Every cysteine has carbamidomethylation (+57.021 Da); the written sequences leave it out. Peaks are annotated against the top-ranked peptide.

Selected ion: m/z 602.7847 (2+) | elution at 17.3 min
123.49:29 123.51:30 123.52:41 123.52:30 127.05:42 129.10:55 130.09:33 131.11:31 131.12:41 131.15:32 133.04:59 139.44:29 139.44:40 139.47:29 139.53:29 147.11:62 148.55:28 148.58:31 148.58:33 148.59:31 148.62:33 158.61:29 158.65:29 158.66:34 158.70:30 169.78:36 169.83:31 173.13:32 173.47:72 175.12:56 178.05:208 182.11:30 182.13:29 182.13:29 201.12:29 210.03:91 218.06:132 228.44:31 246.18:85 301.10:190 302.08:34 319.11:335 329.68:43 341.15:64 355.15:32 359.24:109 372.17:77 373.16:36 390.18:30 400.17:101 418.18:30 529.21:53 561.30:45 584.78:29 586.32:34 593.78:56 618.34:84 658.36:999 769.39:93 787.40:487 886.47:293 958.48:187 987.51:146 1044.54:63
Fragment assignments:
- a1, 133.04
- int. TV-CO, 173.13
- y1, 175.12
- int. TV, 201.12
- b2, 218.06
- b3-H2O, 301.10
- b3, 319.11
- y6^2+, 329.68
- y3, 359.24
- a4, 390.18
- b4-H2O, 400.17
- b4, 418.18
- b5-H2O, 529.21
- y5, 561.30
- precursor-H2O^2+, 593.78
- y6, 658.36
- y7-H2O, 769.39
- y7, 787.40
- y8, 886.47
- y9, 987.51
- y10, 1044.54
Assignment: CGTVEPSDALR (0.99)
Theoretical neutral mass: 1203.5554 Da
Precursor error: -0.4 ppm
Bonds covered: 8 of 10
Taxon: Kuenenia stuttgartiensis
Measured neutral mass: 1203.555 Da
Specificity: one end was not made by the enzyme

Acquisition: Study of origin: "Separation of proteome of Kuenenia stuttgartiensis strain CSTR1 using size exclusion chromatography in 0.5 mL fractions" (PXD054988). The biological material was derived from Candidatus Kuenenia stuttgartensis. Experimental condition: run type: fraction series; strain: CSTR1; material: cell extract; extract: size exclusion fraction F18 (0.5 mL); fraction: F18. Digestion of the proteins employed trypsin. Mass spectrometer Orbitrap Fusion, fragmentation HCD.